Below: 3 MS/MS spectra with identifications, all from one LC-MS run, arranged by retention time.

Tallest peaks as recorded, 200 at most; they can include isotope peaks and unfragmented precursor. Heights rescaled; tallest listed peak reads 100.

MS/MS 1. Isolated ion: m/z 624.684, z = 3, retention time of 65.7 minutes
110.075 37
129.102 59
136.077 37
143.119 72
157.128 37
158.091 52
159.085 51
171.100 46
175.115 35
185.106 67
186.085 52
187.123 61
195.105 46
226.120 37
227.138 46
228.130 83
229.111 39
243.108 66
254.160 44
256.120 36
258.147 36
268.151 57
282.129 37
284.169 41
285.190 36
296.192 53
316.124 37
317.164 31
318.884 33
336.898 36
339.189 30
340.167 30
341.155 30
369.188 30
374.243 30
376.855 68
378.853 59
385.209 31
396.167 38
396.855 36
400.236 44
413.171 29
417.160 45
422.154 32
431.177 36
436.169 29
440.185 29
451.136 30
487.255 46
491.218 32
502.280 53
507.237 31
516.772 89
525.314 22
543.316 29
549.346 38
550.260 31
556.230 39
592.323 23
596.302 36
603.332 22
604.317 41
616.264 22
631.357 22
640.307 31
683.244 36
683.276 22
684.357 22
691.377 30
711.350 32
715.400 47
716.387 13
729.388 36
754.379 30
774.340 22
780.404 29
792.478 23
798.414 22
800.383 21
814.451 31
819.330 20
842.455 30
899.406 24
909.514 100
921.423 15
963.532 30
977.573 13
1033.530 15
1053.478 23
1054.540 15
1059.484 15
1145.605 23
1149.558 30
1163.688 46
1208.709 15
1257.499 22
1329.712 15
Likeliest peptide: KLATEEGILGGISTGANIK 90%
Modified residues: none; Cleavages seen: 5 of 18; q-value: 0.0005
Matched peaks:
- 374.243: y3 +NIK
- 1329.712: y14
- 780.404: y16++ +TE
- 543.316: b5
- 729.388: b7 +EG
- 842.455: b8 +I
- 129.102: y1-H2O
- 296.192: b3-NH3
- 798.414: b17-NH3++

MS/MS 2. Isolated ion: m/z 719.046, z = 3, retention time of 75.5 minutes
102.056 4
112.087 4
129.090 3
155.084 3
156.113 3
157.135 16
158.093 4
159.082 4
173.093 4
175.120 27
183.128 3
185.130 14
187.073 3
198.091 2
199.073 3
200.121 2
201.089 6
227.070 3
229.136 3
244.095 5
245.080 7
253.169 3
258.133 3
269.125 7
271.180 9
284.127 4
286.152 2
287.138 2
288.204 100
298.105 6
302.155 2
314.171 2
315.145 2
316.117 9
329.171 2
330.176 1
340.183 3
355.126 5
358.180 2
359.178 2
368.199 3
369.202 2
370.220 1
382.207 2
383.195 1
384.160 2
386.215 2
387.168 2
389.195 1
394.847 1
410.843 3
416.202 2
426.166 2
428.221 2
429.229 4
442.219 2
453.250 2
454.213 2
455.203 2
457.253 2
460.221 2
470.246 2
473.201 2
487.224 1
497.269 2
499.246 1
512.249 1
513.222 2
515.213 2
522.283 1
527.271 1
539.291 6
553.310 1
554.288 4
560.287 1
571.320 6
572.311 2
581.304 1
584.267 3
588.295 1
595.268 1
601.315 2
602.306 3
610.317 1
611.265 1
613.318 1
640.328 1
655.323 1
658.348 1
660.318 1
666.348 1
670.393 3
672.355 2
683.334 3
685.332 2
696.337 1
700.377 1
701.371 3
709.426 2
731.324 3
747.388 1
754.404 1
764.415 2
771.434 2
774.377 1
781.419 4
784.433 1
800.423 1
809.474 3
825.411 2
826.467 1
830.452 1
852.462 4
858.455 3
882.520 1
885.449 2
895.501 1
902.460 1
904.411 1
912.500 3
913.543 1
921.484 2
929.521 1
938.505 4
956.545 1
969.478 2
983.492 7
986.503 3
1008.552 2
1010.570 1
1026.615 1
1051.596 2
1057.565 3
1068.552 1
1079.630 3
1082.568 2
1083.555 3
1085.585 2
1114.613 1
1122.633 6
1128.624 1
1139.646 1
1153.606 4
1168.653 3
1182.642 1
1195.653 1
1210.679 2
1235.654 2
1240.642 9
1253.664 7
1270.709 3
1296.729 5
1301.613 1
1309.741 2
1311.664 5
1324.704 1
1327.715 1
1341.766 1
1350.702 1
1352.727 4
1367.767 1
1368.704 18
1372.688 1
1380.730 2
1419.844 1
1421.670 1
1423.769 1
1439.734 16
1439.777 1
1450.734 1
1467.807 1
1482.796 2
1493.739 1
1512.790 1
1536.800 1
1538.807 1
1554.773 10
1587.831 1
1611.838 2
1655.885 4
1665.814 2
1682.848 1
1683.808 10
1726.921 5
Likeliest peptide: IAEDAGASAVMALERVPADIR 90%
Modified residues: none; Cleavages seen: 11 of 20; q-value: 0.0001
Matched peaks:
- 175.120: y1 +R
- 288.204: y2 +I
- 571.320: y5 +PAD
- 670.393: y6 +V
- 1139.646: y10
- 1270.709: y11 +M
- 764.415: y14++ +SAV
- 1655.885: y16 +GA
- 1726.921: y17 +A
- 921.484: y18++ +D
- 185.130: b2 +IA
- 314.171: b3 +E
- 885.449: b10
- 158.093: y1-NH3
- 271.180: y2-NH3
- 553.310: y5-H2O
- 554.288: y5-NH3
- 809.474: y7-NH3
- 938.505: y8-NH3
- 1051.596: y9-NH3
- 1122.633: y10-NH3
- 1253.664: y11-NH3
- 1352.727: y12-NH3
- 1423.769: y13-NH3
- 157.135: a2
- 173.093: internal-AE-CO
- 187.073: internal-DA
- 201.089: internal-AE
- 244.095: internal-DAG
- 245.080: internal-ED
- 284.127: internal-PAD
- 286.152: internal-ER
- 287.138: internal-AGAS
- 298.105: internal-AED-H2O
- 302.155: internal-AVM
- 316.117: internal-AED
- 383.195: internal-VPAD
- 102.056: Imm-E
- 112.087: Imm-R-NH3

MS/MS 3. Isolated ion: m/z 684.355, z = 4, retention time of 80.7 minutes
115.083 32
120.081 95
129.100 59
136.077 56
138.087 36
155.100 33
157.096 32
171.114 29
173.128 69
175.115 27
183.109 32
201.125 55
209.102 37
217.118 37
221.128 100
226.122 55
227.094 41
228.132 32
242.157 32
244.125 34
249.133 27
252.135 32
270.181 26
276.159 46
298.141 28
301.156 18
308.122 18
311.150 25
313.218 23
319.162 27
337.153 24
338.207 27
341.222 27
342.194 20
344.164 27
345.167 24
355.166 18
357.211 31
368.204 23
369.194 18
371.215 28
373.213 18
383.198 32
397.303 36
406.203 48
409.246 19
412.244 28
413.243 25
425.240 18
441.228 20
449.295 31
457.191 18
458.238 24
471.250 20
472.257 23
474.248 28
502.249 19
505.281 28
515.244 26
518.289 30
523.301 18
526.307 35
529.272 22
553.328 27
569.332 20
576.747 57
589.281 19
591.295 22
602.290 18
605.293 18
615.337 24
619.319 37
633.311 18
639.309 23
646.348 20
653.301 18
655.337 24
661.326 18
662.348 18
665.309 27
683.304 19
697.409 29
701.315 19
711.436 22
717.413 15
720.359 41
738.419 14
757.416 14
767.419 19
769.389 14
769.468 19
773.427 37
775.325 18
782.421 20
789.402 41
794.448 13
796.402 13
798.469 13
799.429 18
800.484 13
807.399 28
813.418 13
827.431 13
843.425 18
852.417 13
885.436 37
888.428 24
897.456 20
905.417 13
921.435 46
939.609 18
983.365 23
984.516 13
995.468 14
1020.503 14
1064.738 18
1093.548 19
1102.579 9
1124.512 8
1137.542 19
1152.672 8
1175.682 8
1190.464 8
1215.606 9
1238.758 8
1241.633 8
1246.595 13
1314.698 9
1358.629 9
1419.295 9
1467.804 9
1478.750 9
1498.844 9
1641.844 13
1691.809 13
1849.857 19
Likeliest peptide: VGLIATNGLIEADIYGNVNSTNVSGSR 90%
Modified residues: none; Cleavages seen: 10 of 26; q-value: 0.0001
Matched peaks:
- 406.203: y4
- 505.281: y5 +V
- 619.319: y6 +N
- 720.359: y7 +T
- 807.399: y8 +S
- 921.435: y9 +N
- 1020.503: y10 +V
- 157.096: b2 +VG
- 270.181: b3 +L
- 1152.672: b12
- 301.156: y3-H2O
- 602.290: y6-NH3
- 502.249: y10-NH3++
- 129.100: a2
- 136.077: Imm-Y

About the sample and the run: Sample: Corynebacterium glutamicum ATCC 13032. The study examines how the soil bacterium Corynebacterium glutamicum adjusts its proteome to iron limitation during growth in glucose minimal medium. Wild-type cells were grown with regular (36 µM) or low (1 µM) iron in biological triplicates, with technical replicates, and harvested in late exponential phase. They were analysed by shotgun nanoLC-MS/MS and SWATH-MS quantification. Proteins were cut into peptides with trypsin. Mass spectrometer: TripleTOF 6600.